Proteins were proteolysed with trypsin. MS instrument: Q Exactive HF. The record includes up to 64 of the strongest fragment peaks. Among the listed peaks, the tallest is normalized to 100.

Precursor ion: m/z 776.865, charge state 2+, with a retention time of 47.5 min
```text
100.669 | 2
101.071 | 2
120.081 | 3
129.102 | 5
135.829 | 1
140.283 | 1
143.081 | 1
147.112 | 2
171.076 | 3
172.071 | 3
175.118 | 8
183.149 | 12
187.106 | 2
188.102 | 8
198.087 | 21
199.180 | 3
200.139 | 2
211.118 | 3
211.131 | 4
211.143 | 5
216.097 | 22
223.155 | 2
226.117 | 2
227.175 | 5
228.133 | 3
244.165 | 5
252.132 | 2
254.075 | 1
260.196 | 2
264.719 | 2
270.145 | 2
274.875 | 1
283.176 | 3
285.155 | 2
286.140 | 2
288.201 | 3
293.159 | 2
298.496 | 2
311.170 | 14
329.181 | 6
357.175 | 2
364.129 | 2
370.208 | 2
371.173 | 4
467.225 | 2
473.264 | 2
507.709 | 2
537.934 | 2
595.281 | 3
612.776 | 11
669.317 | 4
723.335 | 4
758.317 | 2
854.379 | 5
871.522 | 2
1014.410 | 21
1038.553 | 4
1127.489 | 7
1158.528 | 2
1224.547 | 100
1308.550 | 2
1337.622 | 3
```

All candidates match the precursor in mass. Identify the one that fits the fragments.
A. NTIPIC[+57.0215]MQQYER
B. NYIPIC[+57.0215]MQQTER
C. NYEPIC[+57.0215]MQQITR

A
Matched b and y ions stand at 14 for A, 1 for B and 1 for C.

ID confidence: 99%
Peak assignments: immonium Q = 101.071, y(1) = 175.118, internal-IP-CO = 183.149, a(2) = 188.102, b(2)-H2O = 198.087, internal-IP = 211.143, b(2) = 216.097, b(3)-H2O = 311.170, b(3) = 329.181, internal-PIC[+57.0215] = 371.173, y(3) = 467.225, y(7)^2 = 507.709, y(4) = 595.281, y(9)^2 = 612.776, y(10)^2 = 669.317, y(5) = 723.335, y(6) = 854.379, y(7) = 1014.410, y(8) = 1127.489, y(9) = 1224.547, y(10) = 1337.622